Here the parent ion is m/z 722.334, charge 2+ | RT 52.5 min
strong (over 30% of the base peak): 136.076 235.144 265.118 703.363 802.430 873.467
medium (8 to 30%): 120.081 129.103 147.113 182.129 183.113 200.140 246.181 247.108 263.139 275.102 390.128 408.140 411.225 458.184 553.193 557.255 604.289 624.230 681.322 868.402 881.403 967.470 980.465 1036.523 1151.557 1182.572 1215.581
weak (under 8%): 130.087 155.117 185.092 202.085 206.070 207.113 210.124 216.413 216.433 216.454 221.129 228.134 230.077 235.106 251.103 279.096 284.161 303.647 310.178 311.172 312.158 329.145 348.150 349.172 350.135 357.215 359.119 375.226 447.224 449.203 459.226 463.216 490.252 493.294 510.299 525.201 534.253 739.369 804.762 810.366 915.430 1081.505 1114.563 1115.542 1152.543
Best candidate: EYDYAVVNDEVK
Confidence in the match: very high
Mods: none
Elemental formula: C64H94N14O24
Calculated monoisotopic mass: 1442.6565 Da
Share of listed intensity explained: 53%
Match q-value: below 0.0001
Protein: Guanylate kinase (gmk, Q8DVK6)
Species: Streptococcus mutans
Stretches of unproven order: E1-Y2
Annotation:
y_1	147.11
y_2	246.18
y_3	375.23
y_4	490.25
y_5	604.29
y_6	703.36
y_7	802.43
y_8	873.47
y_9	1036.52
y_10	1151.56
b_3	408.14
y_1-H2O	129.10
y_1-NH3	130.09
y_3-H2O	357.22
b_2-H2O	275.10
b_3-H2O	390.13
b_4-H2O	553.19
b_5-H2O	624.23
a_2	265.12
internal YA-CO	207.11
internal ND	230.08
internal YA	235.11
internal YD-CO	251.10
internal YD	279.10
internal VND	329.15
internal DYA	350.14
internal NDE	359.12
internal DYAV	449.20
Imm-Y	136.08
Likely co-fragmented peptide: YVTTVAEFANSDK (2+, m/z 722.85): b_2 263.14, y_3 349.17, y_4 463.22, y_5 534.25, y_6 681.32, y_7 810.37, y_8 881.40, y_9 980.47

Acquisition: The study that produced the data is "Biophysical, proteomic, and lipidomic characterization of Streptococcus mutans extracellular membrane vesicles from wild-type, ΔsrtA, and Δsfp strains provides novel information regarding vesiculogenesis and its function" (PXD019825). Sample: Streptococcus mutans serotype C. Recorded for this sample: material: cytoplasmic membrane; medium: Terleckyj defined medium; genotype: sfp deletion. Enzymatic digestion was performed using trypsin. The instrument in this experiment was Q Exactive HF.